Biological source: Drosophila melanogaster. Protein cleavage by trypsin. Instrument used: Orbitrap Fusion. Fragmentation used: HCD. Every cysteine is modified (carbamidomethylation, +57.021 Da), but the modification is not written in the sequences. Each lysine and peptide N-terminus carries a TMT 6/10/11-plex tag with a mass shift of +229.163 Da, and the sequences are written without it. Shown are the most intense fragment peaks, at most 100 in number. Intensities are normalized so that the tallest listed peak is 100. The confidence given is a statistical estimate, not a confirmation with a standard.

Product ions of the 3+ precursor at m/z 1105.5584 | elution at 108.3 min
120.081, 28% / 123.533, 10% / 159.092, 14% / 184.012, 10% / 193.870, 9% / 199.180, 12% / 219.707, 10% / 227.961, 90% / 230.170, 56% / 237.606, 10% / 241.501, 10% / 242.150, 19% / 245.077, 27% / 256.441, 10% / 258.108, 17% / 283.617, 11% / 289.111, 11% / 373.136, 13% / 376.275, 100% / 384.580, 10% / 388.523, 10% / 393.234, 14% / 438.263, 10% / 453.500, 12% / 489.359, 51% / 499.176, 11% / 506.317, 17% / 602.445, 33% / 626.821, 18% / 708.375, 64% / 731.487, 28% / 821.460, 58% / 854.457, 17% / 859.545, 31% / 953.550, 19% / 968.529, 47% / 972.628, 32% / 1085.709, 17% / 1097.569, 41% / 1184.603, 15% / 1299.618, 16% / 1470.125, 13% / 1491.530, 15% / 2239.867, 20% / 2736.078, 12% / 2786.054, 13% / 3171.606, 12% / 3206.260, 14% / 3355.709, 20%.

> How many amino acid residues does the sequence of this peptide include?
Number of residues: 24.

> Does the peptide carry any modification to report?
None.

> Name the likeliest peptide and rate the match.
YISDLFESDEDNAEDEQLLQELLK
Reliability: 0.99

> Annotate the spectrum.
y1 376.275, b4 708.375, b5 821.460, tag ion 230.170, y2 489.359, b6 968.529, b7 1097.569, y3 602.445, y6 972.628, y5 859.545, y4 731.487, Imm-F 120.081, internal DE 245.077, internal QL 242.150, b2 506.317, y7 1085.709, internal EQ 258.108, b9 1299.618, b8 1184.603, b1 393.234, internal DEQ 373.136

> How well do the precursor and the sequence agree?
Expected m/z 1105.5571; deviation +1.2 ppm.

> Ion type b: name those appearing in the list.
b1, b2, b4, b5, b6, b7, b8 and b9.